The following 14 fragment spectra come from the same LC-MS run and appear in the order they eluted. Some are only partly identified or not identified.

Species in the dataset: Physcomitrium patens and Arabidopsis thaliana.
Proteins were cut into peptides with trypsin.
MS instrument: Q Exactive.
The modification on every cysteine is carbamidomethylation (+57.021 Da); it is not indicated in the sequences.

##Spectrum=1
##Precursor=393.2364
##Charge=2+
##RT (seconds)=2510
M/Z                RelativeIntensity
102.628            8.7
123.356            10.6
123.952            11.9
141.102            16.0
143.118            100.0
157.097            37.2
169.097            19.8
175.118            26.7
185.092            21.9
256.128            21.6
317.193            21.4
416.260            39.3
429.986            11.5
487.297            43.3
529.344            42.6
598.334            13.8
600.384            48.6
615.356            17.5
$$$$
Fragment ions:
y6: 600.38
y5: 529.34
y4: 416.26
a2: 157.10
y1: 175.12
b2: 185.09
b3: 256.13
y3: 317.19
internal PA: 169.10
internal PA-CO: 141.10
Best match: SPALVAAR at M+1
Reliability: secure
Also possible: none
Molecular formula: C34H61N11O10; Taxon: Physcomitrium patens; Order not shown by the fragments: S1-P2

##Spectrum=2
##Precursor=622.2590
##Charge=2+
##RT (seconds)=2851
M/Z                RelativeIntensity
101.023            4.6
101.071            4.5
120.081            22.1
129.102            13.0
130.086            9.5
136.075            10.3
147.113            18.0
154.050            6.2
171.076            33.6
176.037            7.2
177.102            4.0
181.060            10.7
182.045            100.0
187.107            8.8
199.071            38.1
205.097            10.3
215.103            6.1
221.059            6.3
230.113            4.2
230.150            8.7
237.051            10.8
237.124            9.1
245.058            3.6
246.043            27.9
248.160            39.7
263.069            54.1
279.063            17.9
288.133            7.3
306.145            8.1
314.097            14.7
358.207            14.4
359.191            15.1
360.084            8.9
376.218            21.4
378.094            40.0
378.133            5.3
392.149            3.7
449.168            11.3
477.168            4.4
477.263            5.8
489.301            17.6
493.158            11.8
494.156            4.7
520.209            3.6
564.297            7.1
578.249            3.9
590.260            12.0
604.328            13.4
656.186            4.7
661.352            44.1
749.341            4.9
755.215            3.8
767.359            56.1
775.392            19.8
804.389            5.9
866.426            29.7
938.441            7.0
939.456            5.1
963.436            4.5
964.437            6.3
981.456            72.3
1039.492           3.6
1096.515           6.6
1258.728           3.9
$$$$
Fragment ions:
y8: 981.46
y6: 767.36
b2: 263.07
b3: 378.09
y2: 248.16
b2-CH4SO: 199.07
y7: 866.43
y3: 376.22
y1: 147.11
internal M(diox)D: 279.06
y4: 489.30
y3-NH3: 359.19
b3-CH4SO: 314.10
y3-H2O: 358.21
y5: 604.33
y1-H2O: 129.10
p-CH4SO^2: 590.26
internal DVM(diox)D: 493.16
a4: 449.17
y1-NH3: 130.09
b3-H2O: 360.08
internal DV-CO: 187.11
y2-H2O: 230.15
internal DV: 215.10
internal DVM(diox): 378.13
y6-H2O: 749.34
imm. Q: 101.07
y8-H2O: 963.44
b4: 477.17
internal QT: 230.11
b6: 755.22
internal M(diox)DL: 392.15
internal M(diox)DLQ: 520.21
b2-H2O: 245.06
Best match: DM(ox)DVM(diox)DLQTK
Reliability: probable
Also possible: none
Molecular formula: C48H82N12O22S2; Order not shown by the fragments: D1-M2

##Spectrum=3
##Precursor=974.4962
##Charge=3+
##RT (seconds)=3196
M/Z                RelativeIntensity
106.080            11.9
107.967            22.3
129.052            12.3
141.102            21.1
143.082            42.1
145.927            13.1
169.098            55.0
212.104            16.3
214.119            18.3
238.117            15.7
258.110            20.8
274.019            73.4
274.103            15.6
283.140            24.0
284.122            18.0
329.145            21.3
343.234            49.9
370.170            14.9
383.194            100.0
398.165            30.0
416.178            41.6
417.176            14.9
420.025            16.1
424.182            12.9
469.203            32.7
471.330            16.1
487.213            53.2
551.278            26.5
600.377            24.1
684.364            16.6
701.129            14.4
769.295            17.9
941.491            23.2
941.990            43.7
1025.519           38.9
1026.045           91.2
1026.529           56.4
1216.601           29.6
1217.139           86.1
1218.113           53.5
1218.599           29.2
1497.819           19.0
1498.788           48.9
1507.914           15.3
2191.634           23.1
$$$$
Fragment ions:
internal PAVD: 383.19
b6: 487.21
y3: 343.23
y17^2 13C: 941.99
b2: 143.08
b5: 416.18
b6-H2O: 469.20
b5-H2O: 398.17
y5: 600.38
y17^2: 941.49
b4: 329.15
internal AAD: 258.11
y13: 1497.82
b3: 214.12
internal DPA: 284.12
y4: 471.33
internal ADS: 274.10
Best match: AAADSAPAVDPAPASEPVEETKVDEKPVK at M+3
Reliability: probable
Also possible: none
Molecular formula: C126H204N32O47; Taxon: Physcomitrium patens; Order not shown by the fragments: P7-A12, P13-E16, P17-D24, P27-K29

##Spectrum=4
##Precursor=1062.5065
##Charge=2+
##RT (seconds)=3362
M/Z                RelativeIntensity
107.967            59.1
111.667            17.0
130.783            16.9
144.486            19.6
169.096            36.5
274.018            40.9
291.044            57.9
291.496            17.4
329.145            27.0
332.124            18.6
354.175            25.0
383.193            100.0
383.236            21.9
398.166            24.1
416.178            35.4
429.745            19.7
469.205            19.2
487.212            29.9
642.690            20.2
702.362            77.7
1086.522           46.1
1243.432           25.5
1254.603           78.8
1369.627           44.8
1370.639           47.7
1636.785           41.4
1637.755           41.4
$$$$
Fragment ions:
internal PAVD: 383.19
y12: 1254.60
y6: 702.36
y13 13C: 1370.64
y10: 1086.52
y13: 1369.63
y16: 1636.79
internal AP: 169.10
b5: 416.18
b6: 487.21
b4: 329.15
b5-H2O: 398.17
b6-H2O: 469.21
Best match: AAADSAPAVDPAPASEPVEETK at M+1
Reliability: probable
Also possible: none
Molecular formula: C90H143N23O36; Taxon: Physcomitrium patens; Order not shown by the fragments: A1-D4, P7-V9, P11-A12, P13-E16, P17-K22

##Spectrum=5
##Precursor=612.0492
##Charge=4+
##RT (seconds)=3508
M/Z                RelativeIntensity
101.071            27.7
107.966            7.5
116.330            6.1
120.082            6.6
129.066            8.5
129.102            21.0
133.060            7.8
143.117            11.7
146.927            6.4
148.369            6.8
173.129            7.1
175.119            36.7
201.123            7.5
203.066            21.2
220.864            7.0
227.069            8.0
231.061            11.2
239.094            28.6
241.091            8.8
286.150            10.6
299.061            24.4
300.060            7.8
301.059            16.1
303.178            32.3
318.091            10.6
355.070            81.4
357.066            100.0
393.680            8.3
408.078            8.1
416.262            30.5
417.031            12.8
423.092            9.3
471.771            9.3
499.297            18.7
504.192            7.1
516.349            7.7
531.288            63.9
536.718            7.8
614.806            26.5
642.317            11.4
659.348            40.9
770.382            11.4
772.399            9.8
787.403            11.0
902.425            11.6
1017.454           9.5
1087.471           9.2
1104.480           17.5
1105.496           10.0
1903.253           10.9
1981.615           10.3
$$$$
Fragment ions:
y4: 531.29
y5: 659.35
y1: 175.12
y2: 303.18
y3: 416.26
imm. Q: 101.07
b11^2: 614.81
b4: 499.30
y9: 1104.48
y7: 902.43
y5-NH3: 642.32
y6-NH3: 770.38
y6: 787.40
y2-NH3: 286.15
internal SDD: 318.09
b6: 772.40
y8: 1017.45
b8^2: 471.77
y9-NH3: 1087.47
Best match: KVDRW(ox)AGLGNDISDDQQDIQR
Reliability: favoured
Also possible: none

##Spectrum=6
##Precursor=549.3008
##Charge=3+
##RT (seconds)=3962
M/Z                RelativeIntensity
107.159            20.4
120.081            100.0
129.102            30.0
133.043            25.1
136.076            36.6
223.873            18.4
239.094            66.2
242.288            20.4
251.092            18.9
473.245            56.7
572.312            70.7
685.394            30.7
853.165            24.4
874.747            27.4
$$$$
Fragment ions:
b2-H2O^2: 120.08
y5: 572.31
y4: 473.25
y6: 685.39
imm. C(cam): 133.04
Best match: KQVQICGFLVSRPN
Reliability: uncertain
Also possible: none

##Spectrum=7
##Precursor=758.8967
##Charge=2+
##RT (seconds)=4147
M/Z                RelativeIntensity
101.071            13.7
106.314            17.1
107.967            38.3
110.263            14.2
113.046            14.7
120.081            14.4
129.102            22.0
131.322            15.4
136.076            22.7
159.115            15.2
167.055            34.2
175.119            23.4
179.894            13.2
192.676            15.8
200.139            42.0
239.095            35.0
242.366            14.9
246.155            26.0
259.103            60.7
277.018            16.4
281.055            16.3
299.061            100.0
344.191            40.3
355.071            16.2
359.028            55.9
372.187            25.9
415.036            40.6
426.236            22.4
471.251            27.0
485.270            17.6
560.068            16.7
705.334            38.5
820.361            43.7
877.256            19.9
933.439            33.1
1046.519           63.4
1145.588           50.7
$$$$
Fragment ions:
y10: 1046.52
b3: 259.10
y11: 1145.59
y8: 820.36
y2-H2O: 200.14
a4: 344.19
y7: 705.33
y9: 933.44
b5: 471.25
b4: 372.19
y1-H2O: 129.10
y5-H2O: 485.27
Best match: GSNIVIIDSN(deam)GDIAK
Reliability: favoured
Also possible: none

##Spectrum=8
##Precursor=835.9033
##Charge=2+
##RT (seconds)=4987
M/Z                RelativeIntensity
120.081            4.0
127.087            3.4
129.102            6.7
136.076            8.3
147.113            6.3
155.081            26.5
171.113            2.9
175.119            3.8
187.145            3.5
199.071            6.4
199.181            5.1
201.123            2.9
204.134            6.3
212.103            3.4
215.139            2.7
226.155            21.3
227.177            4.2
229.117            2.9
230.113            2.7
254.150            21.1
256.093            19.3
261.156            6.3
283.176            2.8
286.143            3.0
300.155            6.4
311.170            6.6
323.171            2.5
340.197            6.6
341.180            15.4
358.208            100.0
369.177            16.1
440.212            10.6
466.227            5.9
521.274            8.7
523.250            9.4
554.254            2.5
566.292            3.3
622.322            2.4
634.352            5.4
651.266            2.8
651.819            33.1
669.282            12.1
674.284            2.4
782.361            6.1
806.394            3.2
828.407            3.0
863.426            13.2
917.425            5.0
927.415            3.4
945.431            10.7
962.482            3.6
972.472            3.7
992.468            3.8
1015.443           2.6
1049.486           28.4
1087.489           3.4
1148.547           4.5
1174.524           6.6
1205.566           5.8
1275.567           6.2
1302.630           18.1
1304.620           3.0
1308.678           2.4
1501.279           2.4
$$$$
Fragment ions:
y4: 358.21
y14^2: 651.82
y11: 1049.49
internal PG: 155.08
internal PGV: 254.15
b3: 256.09
y14: 1302.63
b4: 369.18
y4-NH3: 341.18
y9: 863.43
internal PGVGE: 440.21
b6: 523.25
y5: 521.27
imm. Y: 136.08
y1-H2O: 129.10
internal PGVG: 311.17
y4-H2O: 340.20
b2: 199.07
y3: 261.16
y1: 147.11
y2: 204.13
b5: 466.23
y6: 634.35
y12: 1148.55
y10: 992.47
internal PG-CO: 127.09
internal PGG: 212.10
internal DL-CO: 201.12
internal GL: 171.11
internal DL: 229.12
b7: 622.32
Best match: TN(-nh3)GLPGVGEGGDLYPGGK
Reliability: favoured
Also possible: none

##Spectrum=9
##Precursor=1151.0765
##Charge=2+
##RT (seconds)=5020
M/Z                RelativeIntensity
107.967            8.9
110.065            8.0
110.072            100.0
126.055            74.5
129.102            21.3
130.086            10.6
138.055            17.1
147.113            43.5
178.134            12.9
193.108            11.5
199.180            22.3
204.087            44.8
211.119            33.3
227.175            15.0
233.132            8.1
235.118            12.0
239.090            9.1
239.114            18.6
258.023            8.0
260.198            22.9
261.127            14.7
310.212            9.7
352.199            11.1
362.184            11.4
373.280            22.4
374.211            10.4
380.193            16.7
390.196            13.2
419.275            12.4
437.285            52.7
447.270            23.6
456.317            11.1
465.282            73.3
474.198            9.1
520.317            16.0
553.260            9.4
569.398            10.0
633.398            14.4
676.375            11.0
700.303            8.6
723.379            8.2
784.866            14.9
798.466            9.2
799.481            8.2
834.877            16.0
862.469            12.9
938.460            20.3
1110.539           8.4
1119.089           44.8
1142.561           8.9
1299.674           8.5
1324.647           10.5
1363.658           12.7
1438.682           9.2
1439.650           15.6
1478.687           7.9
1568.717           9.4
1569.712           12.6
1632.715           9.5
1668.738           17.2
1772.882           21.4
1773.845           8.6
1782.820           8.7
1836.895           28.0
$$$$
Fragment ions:
imm. H: 110.07
b4: 465.28
a4: 437.29
y1: 147.11
internal TH-CO: 211.12
y16: 1836.90
b4-H2O: 447.27
y2: 260.20
y3: 373.28
a2: 199.18
y1-H2O: 129.10
b8: 938.46
internal TH: 239.11
b15: 1668.74
y4: 520.32
b15^2: 834.88
b2: 227.18
internal IM(ox): 261.13
y5: 633.40
y7: 862.47
y12: 1363.66
internal HP: 235.12
y4-CH4SO: 456.32
internal ITH: 352.20
b6: 676.38
y1-NH3: 130.09
b12: 1324.65
internal IM(ox)L: 374.21
y5-CH4SO: 569.40
b3-H2O: 310.21
y7-CH4SO: 798.47
internal PNFN(deam): 474.20
p-NH3^2: 1142.56
y12-CH4SO: 1299.67
b10: 1110.54
internal IM(ox)-CO: 233.13
y13: 1478.69
Best match: IITHPNFN(deam)GN(deam)TLDNDIM(ox)LIK
Reliability: secure
Also possible: none
Molecular formula: C101H161N25O34S; Taxon: Sus scrofa; Order not shown by the fragments: T3-H4, P5-N6, G9-N10, T11-L12, N14-D15

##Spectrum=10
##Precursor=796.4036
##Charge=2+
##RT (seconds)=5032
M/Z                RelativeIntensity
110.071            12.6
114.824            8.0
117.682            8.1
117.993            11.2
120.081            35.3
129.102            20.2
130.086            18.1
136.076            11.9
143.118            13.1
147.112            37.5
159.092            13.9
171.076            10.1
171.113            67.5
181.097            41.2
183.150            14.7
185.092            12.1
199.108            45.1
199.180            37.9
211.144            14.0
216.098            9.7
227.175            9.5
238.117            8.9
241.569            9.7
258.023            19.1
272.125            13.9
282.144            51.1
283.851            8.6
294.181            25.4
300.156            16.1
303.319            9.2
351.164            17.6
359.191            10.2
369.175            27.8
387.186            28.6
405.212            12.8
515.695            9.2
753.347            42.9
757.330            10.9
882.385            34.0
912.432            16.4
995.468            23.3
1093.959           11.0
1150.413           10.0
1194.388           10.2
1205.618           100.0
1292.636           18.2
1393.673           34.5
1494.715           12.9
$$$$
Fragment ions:
y10: 1205.62
a2: 171.11
b3-H2O: 282.14
b2: 199.11
y6: 753.35
b2-H2O: 181.10
internal LL-CO: 199.18
y1: 147.11
imm. F: 120.08
y12: 1393.67
y7: 882.39
b4: 387.19
b4-H2O: 369.18
y2: 294.18
y8: 995.47
y1-H2O: 129.10
y11: 1292.64
y1-NH3: 130.09
b3: 300.16
internal PL-CO: 183.15
internal PL: 211.14
imm. W: 159.09
y3-H2O: 405.21
internal SP: 185.09
a4: 359.19
internal LL: 227.18
Best match: PTTSPLLEGSWEFK
Reliability: secure
Also possible: none
Molecular formula: C74H110N16O23; Taxon: Physcomitrium patens; Order not shown by the fragments: P1-T2, P5-L6, G9-E12

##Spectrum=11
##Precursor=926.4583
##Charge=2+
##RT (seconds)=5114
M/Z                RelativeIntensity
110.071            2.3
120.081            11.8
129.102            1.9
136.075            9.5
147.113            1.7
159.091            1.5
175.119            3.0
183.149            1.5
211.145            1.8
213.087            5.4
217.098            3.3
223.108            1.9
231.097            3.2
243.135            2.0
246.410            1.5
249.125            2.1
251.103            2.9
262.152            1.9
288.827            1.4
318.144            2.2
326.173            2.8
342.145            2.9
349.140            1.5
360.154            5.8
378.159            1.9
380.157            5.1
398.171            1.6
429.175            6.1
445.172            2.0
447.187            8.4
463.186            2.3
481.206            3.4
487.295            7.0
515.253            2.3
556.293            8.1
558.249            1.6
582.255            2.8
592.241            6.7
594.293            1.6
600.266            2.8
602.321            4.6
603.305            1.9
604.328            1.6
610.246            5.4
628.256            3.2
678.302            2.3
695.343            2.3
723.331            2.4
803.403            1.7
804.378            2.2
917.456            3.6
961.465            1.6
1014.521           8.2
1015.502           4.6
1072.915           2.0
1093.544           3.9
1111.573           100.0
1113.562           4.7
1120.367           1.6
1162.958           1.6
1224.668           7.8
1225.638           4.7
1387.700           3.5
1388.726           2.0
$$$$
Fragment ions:
y10: 1111.57
imm. F: 120.08
imm. Y: 136.08
b4-H2O: 447.19
y9: 1014.52
y10^2: 556.29
y11: 1224.67
y4: 487.30
b3-H2O: 360.15
b5-H2O: 610.25
b2-H2O: 213.09
internal FSY-H2O: 380.16
y5: 602.32
y10-H2O: 1093.54
y8: 917.46
y12: 1387.70
b2: 231.10
b5: 628.26
y1: 175.12
internal SY: 251.10
a5: 600.27
b6-H2O: 723.33
y7: 804.38
internal SY-CO: 223.11
b3: 378.16
internal LP: 211.15
internal FSY: 398.17
y11-NH3^2: 604.33
internal LP-CO: 183.15
Best match: ETFSYLPPLSDDQIAR
Reliability: secure
Also possible: none
Molecular formula: C83H126N20O28; Order not shown by the fragments: E1-T2, S10-D11, Q13-A15

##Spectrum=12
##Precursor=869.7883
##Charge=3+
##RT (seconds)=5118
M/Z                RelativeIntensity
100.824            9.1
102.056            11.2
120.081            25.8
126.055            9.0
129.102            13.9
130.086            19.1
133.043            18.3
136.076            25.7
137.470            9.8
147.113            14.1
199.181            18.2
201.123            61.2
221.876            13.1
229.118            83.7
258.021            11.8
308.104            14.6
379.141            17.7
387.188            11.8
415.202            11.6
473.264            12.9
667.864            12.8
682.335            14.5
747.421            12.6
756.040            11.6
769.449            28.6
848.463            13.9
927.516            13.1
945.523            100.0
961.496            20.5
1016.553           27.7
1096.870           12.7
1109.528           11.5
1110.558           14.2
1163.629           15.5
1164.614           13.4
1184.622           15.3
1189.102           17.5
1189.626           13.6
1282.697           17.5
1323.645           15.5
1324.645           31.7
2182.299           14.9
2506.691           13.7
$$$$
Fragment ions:
y9: 945.52
b2: 229.12
a2: 201.12
y12 13C: 1324.65
b7: 769.45
y10: 1016.55
imm. F: 120.08
y1-NH3: 130.09
imm. C(cam): 133.04
internal CFA: 379.14
b12: 1282.70
y11: 1163.63
y12: 1323.65
internal CF: 308.10
y1: 147.11
y8: 848.46
y1-H2O: 129.10
y9-H2O: 927.52
y9^2: 473.26
y7: 747.42
b4: 387.19
internal PGM(ox)L: 415.20
imm. E: 102.06
Best match: VETGIIRPGM(ox)LVCFAPTGLTTEVK at M+2
Reliability: uncertain
Also possible: VETGIIRP(ox)GMLVCFAPTGLTTEVK at M+2 [outside chance]
Too few site-determining ions to place the modification firmly.

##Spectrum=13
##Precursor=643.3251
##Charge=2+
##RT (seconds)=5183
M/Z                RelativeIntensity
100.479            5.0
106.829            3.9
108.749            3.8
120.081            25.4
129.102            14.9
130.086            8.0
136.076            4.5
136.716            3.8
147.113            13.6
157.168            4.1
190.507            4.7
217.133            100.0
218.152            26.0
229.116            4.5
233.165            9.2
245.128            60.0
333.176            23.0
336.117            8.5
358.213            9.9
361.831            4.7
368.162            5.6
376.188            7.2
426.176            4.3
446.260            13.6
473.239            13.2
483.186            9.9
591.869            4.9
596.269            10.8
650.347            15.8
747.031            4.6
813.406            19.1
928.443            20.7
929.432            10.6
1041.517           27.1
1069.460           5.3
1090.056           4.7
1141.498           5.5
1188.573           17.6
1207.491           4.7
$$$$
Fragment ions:
a2: 217.13
b2: 245.13
y9: 1041.52
y2: 218.15
imm. F: 120.08
y3: 333.18
y8: 928.44
y7: 813.41
y10: 1188.57
y6: 650.35
y1-H2O: 129.10
y4: 446.26
y1: 147.11
b4: 473.24
b3: 358.21
internal DYGF: 483.19
internal DYG: 336.12
y1-NH3: 130.09
internal FLD: 376.19
internal YGF: 368.16
imm. Y: 136.08
internal LD: 229.12
Best match: PFLDYGFIDAK
Reliability: secure
Also possible: none
Molecular formula: C63H88N12O17; Order not shown by the fragments: G6-F7

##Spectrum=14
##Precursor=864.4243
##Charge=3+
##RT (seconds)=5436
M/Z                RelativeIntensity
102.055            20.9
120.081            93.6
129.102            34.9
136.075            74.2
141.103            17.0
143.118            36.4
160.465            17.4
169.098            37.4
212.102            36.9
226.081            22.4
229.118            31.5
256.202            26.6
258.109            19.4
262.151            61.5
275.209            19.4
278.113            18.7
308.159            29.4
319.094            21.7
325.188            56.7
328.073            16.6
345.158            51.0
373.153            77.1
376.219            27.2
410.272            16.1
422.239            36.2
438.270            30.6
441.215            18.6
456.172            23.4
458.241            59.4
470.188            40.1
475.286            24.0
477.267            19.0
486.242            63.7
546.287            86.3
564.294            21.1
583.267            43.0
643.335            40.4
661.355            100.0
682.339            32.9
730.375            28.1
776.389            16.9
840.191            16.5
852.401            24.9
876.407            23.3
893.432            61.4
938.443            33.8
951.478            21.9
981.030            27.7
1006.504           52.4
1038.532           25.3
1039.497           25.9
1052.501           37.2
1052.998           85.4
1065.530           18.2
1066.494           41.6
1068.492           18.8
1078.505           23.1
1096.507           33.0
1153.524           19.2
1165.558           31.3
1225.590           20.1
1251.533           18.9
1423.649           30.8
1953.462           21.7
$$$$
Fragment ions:
imm. F: 120.08
y19^2 13C: 1053.00
b4: 373.15
b5: 486.24
a5: 458.24
a4: 345.16
internal PDAGEL: 583.27
y9: 1066.49
internal PDAGE: 470.19
y19^2: 1052.50
b5-CH4SO: 422.24
y1-H2O: 129.10
y10: 1165.56
y7: 852.40
y4: 475.29
y8: 951.48
imm. E: 102.06
internal AGE: 258.11
y2: 275.21
b11: 1068.49
Best match: M(ox)GPAIPDAGELVEQVDVFDDAEKK at M+2
Reliability: favoured
Also possible: MGP(ox)AIPDAGELVEQVDVFDDAEKK at M+2 [outside chance]; M(ox)GPAIPDAGELVEQ(deam)VDVFDDAEKK at M+1 [outside chance]
Taxon: Physcomitrium patens